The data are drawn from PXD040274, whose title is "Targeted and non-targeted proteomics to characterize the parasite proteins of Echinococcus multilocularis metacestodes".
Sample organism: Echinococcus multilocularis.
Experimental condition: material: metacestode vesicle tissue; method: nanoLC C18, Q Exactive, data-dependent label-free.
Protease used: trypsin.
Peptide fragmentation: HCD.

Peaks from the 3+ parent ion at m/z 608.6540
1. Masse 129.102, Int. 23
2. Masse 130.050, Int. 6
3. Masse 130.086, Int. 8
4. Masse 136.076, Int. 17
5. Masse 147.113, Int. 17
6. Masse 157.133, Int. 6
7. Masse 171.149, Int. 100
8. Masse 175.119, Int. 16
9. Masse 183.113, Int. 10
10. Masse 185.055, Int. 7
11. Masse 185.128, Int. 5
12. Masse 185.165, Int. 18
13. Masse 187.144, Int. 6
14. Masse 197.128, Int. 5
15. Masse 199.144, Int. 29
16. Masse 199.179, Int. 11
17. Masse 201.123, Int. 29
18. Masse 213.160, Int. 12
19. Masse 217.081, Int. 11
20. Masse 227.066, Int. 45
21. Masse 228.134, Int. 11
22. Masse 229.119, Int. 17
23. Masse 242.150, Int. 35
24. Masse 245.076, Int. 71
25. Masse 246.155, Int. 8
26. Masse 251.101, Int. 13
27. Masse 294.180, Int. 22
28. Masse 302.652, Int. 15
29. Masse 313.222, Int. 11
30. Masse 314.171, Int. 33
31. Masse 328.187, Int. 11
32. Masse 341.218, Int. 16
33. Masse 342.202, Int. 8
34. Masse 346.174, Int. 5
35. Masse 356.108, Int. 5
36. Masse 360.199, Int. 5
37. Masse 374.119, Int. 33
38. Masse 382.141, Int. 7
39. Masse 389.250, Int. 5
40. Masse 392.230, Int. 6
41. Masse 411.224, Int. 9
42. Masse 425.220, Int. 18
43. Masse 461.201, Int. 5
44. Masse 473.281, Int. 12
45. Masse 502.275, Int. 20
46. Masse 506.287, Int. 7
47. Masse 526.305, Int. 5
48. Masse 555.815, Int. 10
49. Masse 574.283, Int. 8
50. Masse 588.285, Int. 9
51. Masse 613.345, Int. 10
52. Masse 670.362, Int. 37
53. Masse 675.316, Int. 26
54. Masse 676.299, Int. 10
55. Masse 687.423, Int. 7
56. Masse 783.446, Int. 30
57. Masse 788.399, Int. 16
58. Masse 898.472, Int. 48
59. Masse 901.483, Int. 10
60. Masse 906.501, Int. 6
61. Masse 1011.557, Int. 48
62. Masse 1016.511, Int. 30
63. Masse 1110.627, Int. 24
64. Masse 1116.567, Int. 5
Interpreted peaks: 130.050 b1 | 175.119 y1 | 217.081 a2 | 227.066 b2-H2O | 228.134 int(VGA) | 242.150 int(GAI) | 245.076 b2 | 328.187 int(VLD) | 341.218 int(VGAI) | 342.202 int(LDL) | 356.108 b3-H2O | 374.119 b3 | 389.250 y3 | 392.230 y7++ | 506.287 y9++ | 526.305 y4 | 555.815 y10++ | 613.345 y5 | 670.362 y6 | 783.446 y7 | 898.472 y8 | 1011.557 y9 | 1110.627 y10
Interpretation: [+42.0106]-SDEVGAIVLDLGSHTLR [very high]
Elemental formula: C78H130N22O28
Theoretical neutral mass: 1822.9425 Da
Precursor error: -1.3 ppm
Explained intensity: 44%
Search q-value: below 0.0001
Taxon: Echinococcus multilocularis
Neutral mass: 1822.940 Da
Probably mixed in: VVDLISYMFK/2 at m/z 607.83, with 147.113 y1 | 199.144 b2 | 294.180 y2 | 314.171 b3 | 425.220 y3 | 588.285 y4 | 675.316 y5 | 788.399 y6 | 901.483 y7 | 1016.511 y8